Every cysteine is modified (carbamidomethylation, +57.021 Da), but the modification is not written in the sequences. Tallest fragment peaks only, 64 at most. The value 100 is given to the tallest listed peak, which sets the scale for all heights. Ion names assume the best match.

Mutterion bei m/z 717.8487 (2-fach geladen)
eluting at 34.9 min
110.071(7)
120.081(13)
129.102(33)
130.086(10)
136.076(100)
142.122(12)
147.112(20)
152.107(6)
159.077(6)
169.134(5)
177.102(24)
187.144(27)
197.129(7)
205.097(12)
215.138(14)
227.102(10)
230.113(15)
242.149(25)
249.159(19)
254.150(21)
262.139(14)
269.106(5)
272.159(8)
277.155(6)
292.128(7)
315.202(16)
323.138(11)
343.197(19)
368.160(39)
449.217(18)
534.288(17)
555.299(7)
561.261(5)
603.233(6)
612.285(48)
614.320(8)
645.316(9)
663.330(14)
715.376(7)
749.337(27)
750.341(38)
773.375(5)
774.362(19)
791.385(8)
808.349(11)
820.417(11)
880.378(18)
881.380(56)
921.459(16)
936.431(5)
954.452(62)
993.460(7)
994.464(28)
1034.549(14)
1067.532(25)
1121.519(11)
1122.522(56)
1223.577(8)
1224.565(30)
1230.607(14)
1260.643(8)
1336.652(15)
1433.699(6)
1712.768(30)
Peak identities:
147.112	y1
262.139	y2
534.288	y5
663.330	y6
791.385	y7
954.452	y8
1067.532	y9
1230.607	y10
205.097	b2
368.160	b3
129.102	y1-H2O
130.086	y1-NH3
645.316	y6-H2O
773.375	y7-H2O
774.362	y7-NH3
177.102	a2
120.081	imm F
136.076	imm Y
Best candidate: GFYIYQEGSKN(deam)K - 0.99
Mods: deamidation on N11 | Chemical formula: C66H95N15O21 | Calculated mass: 1433.6827 Da | Mass error: +0.1 ppm | Cleavages seen: 8 of 11 | Taxon: Mus musculus | Precursor neutral mass: 1433.683 Da | Stretches of unproven order: G1-F2, G8-K10

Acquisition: Taxonomy: Mus musculus. Heart proteins fractionated into myofilament and cytoplasmic fractions; digestion on S-Trap 96-well plates following the manufacturer's protocol; LC-MS/MS on a Q Exactive. Sample details: material: heart. Proteins were proteolysed with trypsin. The spectra were recorded on Q Exactive.